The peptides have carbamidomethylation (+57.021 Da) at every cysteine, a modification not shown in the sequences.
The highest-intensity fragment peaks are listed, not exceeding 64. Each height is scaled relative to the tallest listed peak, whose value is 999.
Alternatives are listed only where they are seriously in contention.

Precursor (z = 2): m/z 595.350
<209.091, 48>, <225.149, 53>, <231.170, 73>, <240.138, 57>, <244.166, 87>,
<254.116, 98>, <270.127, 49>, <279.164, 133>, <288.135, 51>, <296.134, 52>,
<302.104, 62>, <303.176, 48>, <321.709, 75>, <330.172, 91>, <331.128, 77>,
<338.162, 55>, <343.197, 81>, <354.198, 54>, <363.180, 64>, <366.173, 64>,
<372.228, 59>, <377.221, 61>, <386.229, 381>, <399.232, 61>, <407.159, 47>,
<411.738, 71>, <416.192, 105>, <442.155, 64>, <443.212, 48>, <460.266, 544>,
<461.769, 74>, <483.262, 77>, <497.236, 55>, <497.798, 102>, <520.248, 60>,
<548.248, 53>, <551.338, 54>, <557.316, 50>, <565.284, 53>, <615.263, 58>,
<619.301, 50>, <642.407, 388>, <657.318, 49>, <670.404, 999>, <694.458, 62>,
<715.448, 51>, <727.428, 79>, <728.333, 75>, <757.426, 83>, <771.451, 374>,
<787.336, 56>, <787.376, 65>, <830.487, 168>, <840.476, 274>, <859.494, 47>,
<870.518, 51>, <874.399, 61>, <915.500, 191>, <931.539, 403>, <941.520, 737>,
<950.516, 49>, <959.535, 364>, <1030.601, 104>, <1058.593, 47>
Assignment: RFVGPITSTVL
Assignment confidence: very strong
Calculated monoisotopic mass: 1188.6867 Da; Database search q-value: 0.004; Precursor neutral mass: 1188.685 Da; Specificity: one end was not made by the enzyme; Order taken from the database: R1-G4, S8-T9
Annotation: {"670.404": "b6", "941.520": "b9-H2O", "460.266": "b4", "931.539": "a9", "642.407": "a6", "386.229": "b7^2", "771.451": "b7", "959.535": "b9", "840.476": "b8-H2O", "279.164": "b5^2", "1030.601": "a10", "231.170": "y2", "377.221": "b7-H2O^2", "557.316": "b5", "1058.593": "b10"}

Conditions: The sample originates from Arabidopsis thaliana. The peptides come from proteins digested with trypsin. Instrument used: maXis.